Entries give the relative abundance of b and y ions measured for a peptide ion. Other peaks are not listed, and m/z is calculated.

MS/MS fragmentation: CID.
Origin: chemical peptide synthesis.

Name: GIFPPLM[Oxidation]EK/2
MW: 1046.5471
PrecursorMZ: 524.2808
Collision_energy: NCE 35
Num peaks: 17
171.1128 3 b2
268.6411 1 y4^2
276.1554 1 y2
318.1812 33 b3
365.6938 22 y6^2
415.2340 1 b4
423.1908 1 y3
439.2280 100 y7^2
495.7701 1 y8^2
512.2867 1 b5
536.2748 1 y4
625.3708 1 b6
633.3276 3 y5
730.3804 95 y6
772.4062 1 b7
877.4488 9 y7
901.4488 1 b8

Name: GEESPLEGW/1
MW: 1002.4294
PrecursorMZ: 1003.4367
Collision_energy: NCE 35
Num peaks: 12
316.1139 1 b3
391.1612 2 y3
403.1460 1 b4
500.1987 2 b5
504.2453 1 y4
601.2980 99 y5
613.2828 22 b6
688.3301 26 y6
742.3254 100 b7
799.3469 77 b8
817.3727 9 y7
946.4153 1 y8

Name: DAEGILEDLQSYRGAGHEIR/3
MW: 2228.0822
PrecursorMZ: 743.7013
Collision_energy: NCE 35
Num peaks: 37
209.1264 1 y3^2
277.6559 1 y4^2
288.2030 2 y2
306.1666 1 y5^2
316.1139 2 b3
370.1959 1 y7^2
373.1354 5 b4
417.2456 1 y3
448.2465 1 y8^2
486.2195 9 b5
529.7781 2 y9^2
554.3045 1 y4
573.2941 1 y10^2
599.3035 5 b6
611.3260 1 y5
637.3234 5 y11^2
682.3631 4 y6
693.8655 4 y12^2
728.3461 2 b7
739.3846 1 y7
809.8890 1 b15^2
838.3997 1 b16^2
843.3730 1 b8
872.4423 100 y15^2
895.4857 1 y8
906.9292 1 b17^2
928.9843 11 y16^2
956.4571 1 b9
957.4951 35 y17^2
971.4505 3 b18^2
1057.5349 1 y19^2
1058.5490 1 y9
1084.5157 2 b10
1145.5811 1 y10
1171.5477 1 b11
1490.7122 1 b13
1618.7708 1 b15

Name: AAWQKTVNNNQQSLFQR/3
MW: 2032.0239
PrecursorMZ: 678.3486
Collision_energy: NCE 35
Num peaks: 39
282.1686 1 y4^2
303.1775 22 y2
325.6847 3 y5^2
329.1608 14 b3
343.6847 1 b6^2
389.7140 7 y6^2
450.2403 96 b8^2
450.2459 96 y3
453.7432 10 y7^2
457.2194 23 b4
507.2618 6 b9^2
510.7647 7 y8^2
563.3300 40 y4
564.2833 16 b10^2
567.7861 18 y9^2
585.3143 12 b5
624.8076 52 y10^2
628.3126 79 b11^2
650.3621 100 y5
686.3621 6 b6
692.3419 36 b12^2
724.8657 28 y12^2
735.8578 29 b13^2
778.4206 85 y6
785.4304 40 b7
788.9131 42 y13^2
792.3999 29 b14^2
852.9424 37 y14^2
865.9341 25 b15^2
899.4734 19 b8
906.4792 24 y7
929.9634 29 b16^2
981.5007 5 y16^2
1013.5163 9 b9
1020.5221 5 y8
1127.5592 7 b10
1134.5651 2 y9
1248.6080 2 y10
1255.6178 4 b11

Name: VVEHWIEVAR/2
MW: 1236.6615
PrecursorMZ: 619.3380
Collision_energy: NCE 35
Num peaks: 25
175.1190 1 y1
199.1441 4 b2
246.1561 4 y2
294.1792 1 y5^2
326.1661 1 b5^2
328.1867 2 b3
345.2245 13 y3
387.2189 2 y6^2
447.2294 3 b7^2
455.7483 74 y7^2
465.2456 18 b4
474.2671 29 y4
496.7636 1 b8^2
532.2822 1 b9^2
569.8038 27 y9^2
587.3511 92 y5
651.3250 21 b5
764.4090 11 b6
773.4304 100 y6
893.4516 10 b7
910.4894 28 y7
992.5200 4 b8
1039.5320 26 y8
1063.5571 7 b9
1138.6003 1 y9

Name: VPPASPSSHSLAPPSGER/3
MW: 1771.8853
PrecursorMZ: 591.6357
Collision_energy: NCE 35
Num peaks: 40
175.1190 1 y1
197.1284 4 b2
273.1375 1 y5^2
294.1812 1 b3
321.6639 4 y6^2
357.1825 1 y7^2
361.1830 1 y3
365.2183 1 b4
430.7167 1 b9^2
448.2150 1 y4
452.2504 1 b5
474.2327 1 b10^2
530.7747 2 b11^2
545.2678 1 y5
549.3031 1 b6
566.2933 7 b12^2
612.8020 1 y12^2
614.8196 1 b13^2
636.3351 1 b7
642.3206 8 y6
661.3284 2 y13^2
663.3461 1 b14^2
704.8444 2 y14^2
706.8621 1 b15^2
713.3577 2 y7
723.3672 1 b8
735.3728 1 b16^2
740.3630 2 y15^2
788.8893 100 y16^2
799.8941 1 b17^2
826.4418 1 y8
837.4157 2 y17^2
860.4261 1 b9
913.4738 1 y9
947.4581 1 b10
1050.5327 1 y10
1060.5422 1 b11
1131.5793 1 b12
1321.6495 1 y13
1408.6815 1 y14